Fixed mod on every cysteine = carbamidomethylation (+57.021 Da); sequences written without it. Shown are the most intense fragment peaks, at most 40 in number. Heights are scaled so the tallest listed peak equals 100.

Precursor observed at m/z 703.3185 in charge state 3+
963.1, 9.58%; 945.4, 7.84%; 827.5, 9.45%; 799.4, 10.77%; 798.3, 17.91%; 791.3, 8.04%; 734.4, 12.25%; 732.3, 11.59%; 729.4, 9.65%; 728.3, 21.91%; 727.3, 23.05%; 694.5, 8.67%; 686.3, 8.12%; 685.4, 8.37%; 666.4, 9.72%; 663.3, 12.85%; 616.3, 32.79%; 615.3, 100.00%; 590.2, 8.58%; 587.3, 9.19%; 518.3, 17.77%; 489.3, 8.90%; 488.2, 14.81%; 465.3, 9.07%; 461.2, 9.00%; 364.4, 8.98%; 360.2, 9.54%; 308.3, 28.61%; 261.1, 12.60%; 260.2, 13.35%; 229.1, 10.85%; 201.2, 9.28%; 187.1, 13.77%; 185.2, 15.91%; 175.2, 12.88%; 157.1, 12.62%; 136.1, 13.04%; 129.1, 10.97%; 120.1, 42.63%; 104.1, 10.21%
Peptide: ADFTDTVIDNAFAGGYM[+15.9949]AGR 90%
PTMs: oxidation on M17; Backbone bonds with an ion: 5 of 19; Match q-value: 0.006; Measured neutral mass: 2106.934 Da; Order not shown by the fragments: A1-D2, F3-A11, G14-G19
What each peak is:
963.1, 9.58% n/a; 945.4, 7.84% y9; 827.5, 9.45% n/a; 799.4, 10.77% y8 iso1; 798.3, 17.91% y8; 791.3, 8.04% n/a; 734.4, 12.25% n/a; 732.3, 11.59% b7-H2O; 729.4, 9.65% n/a; 728.3, 21.91% n/a; 727.3, 23.05% y7; 694.5, 8.67% n/a; 686.3, 8.12% n/a; 685.4, 8.37% n/a; 666.4, 9.72% n/a; 663.3, 12.85% n/a; 616.3, 32.79% n/a; 615.3, 100.00% n/a; 590.2, 8.58% n/a; 587.3, 9.19% n/a; 518.3, 17.77% n/a; 489.3, 8.90% n/a; 488.2, 14.81% n/a; 465.3, 9.07% n/a; 461.2, 9.00% n/a; 364.4, 8.98% y7++; 360.2, 9.54% n/a; 308.3, 28.61% n/a; 261.1, 12.60% n/a; 260.2, 13.35% n/a; 229.1, 10.85% n/a; 201.2, 9.28% n/a; 187.1, 13.77% b2; 185.2, 15.91% n/a; 175.2, 12.88% y1; 157.1, 12.62% y1-H2O; 136.1, 13.04% immonium Y; 129.1, 10.97% n/a; 120.1, 42.63% immonium F; 104.1, 10.21% n/a

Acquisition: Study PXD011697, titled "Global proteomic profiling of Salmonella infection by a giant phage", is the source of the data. Species of origin: Salmonella phage SPN3US. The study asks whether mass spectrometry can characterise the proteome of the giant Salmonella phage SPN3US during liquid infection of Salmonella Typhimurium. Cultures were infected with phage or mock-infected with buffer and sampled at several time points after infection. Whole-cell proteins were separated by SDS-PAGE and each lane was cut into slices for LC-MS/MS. Sample details: material: cells; medium: M9CA medium with glucose. Protease: trypsin. The experiment used Orbitrap Fusion Lumos as its mass spectrometer. Fragments were measured at unit resolution, so match them within 0.5 m/z.